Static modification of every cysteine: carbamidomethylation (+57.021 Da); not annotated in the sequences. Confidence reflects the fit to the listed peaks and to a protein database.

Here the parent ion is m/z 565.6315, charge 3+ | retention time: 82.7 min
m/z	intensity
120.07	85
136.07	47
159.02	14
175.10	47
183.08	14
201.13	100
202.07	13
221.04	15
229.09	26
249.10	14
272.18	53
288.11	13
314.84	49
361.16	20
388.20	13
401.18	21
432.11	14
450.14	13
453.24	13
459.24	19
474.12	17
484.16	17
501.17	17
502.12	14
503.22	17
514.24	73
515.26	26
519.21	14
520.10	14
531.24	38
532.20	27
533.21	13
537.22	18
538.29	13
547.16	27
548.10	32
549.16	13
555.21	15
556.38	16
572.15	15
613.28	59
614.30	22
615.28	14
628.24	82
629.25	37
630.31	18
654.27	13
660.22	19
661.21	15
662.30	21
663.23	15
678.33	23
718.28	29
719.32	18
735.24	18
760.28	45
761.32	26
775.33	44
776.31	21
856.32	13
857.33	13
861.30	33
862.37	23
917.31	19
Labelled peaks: y1 +R at 175.10, y2 +P at 272.18, y3 +E at 401.18, y3(2+) at 201.13, y4 +L at 514.24, y5 +V at 613.28, y6 +F at 760.28, y7 +T at 861.30, y11(2+) at 654.27, b2 +TG at 159.02, b4 +DN at 388.20, b5 +I at 501.17, b6 +A at 572.15, b7 +Y at 735.24, b5-NH3 at 484.16, b6-NH3 at 555.21, imm. F at 120.07, imm. Y at 136.07, y4 M+1 at 515.26, y5 M+1 at 614.30, y6 M+1 at 761.32, y7 M+1 at 862.37
What it could be:
1) TGDNIAYVTFVLEPR	almost certain, 99%
Molecular formula: C77H119N19O24; Theoretical neutral mass: 1693.8675 Da; Source protein: Arp2/3 complex 34 kDa subunit (A0A913YAA6); Measured neutral mass: 1693.873 Da

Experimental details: Species of origin: Exaiptasia diaphana. The sample: material: host tissue fraction (symbionts removed). The digest was prepared with trypsin. Mass spectrometer Orbitrap Fusion Lumos, fragmentation HCD. MS2 resolution: low (0.5 m/z tolerance).